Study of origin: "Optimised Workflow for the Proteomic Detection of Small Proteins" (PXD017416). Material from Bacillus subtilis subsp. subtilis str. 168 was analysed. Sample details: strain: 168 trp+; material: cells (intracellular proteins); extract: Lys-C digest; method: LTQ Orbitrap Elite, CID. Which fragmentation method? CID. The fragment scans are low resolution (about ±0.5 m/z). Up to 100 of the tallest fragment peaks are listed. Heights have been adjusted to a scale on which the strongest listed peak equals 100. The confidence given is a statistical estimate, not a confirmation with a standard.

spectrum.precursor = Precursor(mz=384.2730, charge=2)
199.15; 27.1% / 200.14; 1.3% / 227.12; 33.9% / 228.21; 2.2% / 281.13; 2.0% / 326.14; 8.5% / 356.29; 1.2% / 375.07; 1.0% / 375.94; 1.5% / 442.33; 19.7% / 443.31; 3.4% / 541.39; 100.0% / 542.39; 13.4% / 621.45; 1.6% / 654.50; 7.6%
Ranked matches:
1. LLVPVVK, probability 0.99
PTMs: none
Species: Bacillus subtilis
Termini: one end was not made by the enzyme
What each peak is: 541.39 [y5], 227.12 [b2], 199.15 [a2], 442.33 [y4], 542.39 [y5 isotope], 326.14 [b3], 654.50 [y6], 443.31 [y4 isotope], 621.45 [b6]